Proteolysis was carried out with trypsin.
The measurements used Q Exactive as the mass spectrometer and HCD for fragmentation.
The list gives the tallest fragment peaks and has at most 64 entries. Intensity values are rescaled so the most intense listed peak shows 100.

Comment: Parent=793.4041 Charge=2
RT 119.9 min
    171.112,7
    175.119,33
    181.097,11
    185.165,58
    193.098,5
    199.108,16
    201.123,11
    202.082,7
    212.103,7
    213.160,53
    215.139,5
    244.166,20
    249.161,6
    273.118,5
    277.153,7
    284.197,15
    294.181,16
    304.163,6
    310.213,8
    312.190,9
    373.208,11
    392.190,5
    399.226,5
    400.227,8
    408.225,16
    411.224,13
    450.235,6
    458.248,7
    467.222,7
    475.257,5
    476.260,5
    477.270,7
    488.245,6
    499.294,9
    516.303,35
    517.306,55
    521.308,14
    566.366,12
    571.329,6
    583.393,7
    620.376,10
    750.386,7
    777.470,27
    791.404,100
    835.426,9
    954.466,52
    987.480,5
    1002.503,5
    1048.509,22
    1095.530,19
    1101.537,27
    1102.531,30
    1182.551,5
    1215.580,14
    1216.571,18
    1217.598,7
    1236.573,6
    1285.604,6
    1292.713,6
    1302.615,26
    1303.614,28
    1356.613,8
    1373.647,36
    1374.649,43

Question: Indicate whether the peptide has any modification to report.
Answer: No, none to report.

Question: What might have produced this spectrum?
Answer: LVASNFYPNLYER
Posterior probability: 0.99
Alternatives: -

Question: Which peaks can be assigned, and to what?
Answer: 171.112 [VA internal] | 175.119 [y1] | 185.165 [a2] | 202.082 [SN internal] | 212.103 [PN internal] | 213.160 [b2] | 249.161 [LY-CO internal] | 273.118 [ASN internal] | 277.153 [LY internal] | 284.197 [b3] | 304.163 [y2] | 467.222 [y3] | 791.404 [y6] | 954.466 [y7] | 1101.537 [y8] | 1102.531 [y8 13C] | 1215.580 [y9] | 1302.615 [y10] | 1303.614 [y10 13C] | 1356.613 [y11-NH3] | 1373.647 [y11] | 1374.649 [y11 13C]